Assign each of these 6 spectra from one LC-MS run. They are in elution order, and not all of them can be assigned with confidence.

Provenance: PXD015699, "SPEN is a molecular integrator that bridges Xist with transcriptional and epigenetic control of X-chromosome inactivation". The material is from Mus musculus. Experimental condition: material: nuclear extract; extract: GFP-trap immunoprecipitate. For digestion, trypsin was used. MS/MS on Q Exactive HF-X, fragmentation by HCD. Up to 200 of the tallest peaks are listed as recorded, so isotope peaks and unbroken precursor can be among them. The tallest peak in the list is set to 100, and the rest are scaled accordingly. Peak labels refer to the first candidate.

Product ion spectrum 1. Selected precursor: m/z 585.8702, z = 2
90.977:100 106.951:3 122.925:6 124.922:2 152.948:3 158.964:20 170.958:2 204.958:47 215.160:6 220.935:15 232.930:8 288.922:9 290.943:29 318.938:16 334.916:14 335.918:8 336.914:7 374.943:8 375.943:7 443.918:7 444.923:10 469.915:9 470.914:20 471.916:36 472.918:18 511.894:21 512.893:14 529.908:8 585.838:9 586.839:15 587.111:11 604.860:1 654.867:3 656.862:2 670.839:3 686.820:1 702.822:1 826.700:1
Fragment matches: none made
Best match: unknown

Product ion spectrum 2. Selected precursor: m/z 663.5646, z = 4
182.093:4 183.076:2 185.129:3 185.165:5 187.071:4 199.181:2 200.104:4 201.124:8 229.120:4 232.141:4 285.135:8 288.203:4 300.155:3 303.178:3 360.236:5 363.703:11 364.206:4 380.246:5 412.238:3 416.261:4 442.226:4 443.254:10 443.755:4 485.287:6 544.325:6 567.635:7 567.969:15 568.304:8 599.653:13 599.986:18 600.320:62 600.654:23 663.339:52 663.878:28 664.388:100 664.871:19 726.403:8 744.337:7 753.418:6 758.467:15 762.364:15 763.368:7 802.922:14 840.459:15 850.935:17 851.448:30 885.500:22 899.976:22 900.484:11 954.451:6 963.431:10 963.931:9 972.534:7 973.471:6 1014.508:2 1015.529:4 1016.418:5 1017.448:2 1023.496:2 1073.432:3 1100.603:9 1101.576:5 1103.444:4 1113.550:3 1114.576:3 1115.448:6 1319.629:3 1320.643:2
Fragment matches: y2 at 288.203, y6 at 762.364, y16++ at 954.451, b2 at 285.135, b7 at 744.337, y6 isotope at 763.368
Best match: FHSTEAAGEANREQTFLESEEIR [45%]

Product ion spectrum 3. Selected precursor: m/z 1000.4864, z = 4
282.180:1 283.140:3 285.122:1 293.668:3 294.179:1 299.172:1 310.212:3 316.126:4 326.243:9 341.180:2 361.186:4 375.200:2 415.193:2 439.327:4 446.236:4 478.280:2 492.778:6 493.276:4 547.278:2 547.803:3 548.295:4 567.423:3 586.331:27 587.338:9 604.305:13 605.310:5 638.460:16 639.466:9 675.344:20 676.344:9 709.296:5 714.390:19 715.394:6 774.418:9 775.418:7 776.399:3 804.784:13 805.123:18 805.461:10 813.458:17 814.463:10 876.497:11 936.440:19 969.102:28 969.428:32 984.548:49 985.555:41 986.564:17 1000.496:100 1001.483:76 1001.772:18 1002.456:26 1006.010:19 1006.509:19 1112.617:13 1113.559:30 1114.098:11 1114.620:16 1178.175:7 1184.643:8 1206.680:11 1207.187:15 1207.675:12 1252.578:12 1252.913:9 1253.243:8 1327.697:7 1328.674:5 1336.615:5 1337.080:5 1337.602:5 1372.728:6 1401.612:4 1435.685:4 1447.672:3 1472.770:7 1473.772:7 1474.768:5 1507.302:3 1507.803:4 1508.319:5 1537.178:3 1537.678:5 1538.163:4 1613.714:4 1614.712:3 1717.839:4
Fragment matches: none made
Best match: unidentified

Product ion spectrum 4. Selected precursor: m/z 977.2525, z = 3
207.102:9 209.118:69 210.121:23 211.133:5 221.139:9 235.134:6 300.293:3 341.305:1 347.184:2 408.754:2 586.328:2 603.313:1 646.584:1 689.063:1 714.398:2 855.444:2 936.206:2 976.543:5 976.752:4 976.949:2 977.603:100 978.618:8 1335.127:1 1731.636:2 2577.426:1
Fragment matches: none made
Best match: unknown

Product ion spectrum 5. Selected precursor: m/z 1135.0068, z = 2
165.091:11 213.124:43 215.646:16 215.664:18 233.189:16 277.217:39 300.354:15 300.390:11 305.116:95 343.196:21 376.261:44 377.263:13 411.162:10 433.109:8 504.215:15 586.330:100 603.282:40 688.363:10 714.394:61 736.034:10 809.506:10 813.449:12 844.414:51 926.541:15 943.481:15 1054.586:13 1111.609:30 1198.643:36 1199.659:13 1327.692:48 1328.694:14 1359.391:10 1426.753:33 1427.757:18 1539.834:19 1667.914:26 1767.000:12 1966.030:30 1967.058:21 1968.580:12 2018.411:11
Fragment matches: none made
Best match: unidentified

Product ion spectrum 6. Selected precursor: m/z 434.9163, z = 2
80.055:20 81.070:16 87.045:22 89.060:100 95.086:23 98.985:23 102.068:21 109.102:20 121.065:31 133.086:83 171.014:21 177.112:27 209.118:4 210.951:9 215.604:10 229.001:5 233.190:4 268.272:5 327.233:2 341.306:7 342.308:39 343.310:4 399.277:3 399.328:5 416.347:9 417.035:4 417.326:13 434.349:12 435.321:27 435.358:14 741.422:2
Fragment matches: none made
Best match: none found